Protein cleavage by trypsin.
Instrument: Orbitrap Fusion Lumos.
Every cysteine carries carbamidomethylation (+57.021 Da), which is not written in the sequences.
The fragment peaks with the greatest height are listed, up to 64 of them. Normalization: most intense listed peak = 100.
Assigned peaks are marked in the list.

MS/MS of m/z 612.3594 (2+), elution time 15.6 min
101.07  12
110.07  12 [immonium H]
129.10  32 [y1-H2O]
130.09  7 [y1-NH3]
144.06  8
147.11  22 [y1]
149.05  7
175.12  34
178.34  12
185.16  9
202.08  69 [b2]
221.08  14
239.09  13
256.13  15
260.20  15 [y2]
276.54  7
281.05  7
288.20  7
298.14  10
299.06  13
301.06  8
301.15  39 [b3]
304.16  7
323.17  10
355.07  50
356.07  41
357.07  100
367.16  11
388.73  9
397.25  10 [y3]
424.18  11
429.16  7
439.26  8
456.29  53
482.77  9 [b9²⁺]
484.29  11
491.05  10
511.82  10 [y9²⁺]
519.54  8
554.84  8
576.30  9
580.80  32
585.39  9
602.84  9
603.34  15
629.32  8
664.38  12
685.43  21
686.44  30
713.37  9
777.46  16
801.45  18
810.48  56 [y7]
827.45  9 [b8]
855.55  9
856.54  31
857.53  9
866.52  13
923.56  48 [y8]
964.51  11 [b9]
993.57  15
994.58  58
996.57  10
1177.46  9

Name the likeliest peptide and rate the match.
SNVLGDKLHIK, probability 99%